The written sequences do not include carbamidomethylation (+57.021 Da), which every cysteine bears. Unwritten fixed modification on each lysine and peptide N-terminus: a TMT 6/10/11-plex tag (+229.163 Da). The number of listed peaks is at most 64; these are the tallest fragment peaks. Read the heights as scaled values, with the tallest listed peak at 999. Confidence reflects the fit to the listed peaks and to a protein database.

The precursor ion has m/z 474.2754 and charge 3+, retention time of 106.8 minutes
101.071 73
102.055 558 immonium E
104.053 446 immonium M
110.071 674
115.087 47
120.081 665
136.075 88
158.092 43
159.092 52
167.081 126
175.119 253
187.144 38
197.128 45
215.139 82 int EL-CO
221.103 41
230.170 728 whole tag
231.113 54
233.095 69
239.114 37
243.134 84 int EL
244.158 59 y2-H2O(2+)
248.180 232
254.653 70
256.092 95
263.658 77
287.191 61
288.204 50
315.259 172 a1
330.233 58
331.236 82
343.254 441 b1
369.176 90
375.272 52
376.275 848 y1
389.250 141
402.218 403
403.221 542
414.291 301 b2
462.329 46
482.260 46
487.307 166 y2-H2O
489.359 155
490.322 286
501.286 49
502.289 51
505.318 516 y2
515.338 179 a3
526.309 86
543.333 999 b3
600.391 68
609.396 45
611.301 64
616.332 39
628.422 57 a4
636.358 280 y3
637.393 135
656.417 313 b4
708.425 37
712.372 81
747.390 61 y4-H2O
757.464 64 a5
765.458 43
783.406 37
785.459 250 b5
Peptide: IAELEMEK 99%
Modifications: only the fixed ones | Molecular formula: C57[13C]8H111N11[15N]2O19S | Calculated monoisotopic mass: 1419.8049 Da | Precursor mass error: -0.4 ppm | Matched intensity: 54% | Protein: Golgb1 protein (Golgb1, B2RWW2) | Neutral mass: 1419.804 Da | Residues whose order the peaks leave open: none

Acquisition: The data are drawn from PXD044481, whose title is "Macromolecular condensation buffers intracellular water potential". The sample was obtained from Mus musculus. Experimental condition: material: primary lung fibroblasts; tmt channels: control, hypoosmotic, hyperosmotic, low temperature, high temperature (duplicates) mixed in one run. Digestion was done with trypsin. Recorded with HCD fragmentation (instrument: Q Exactive).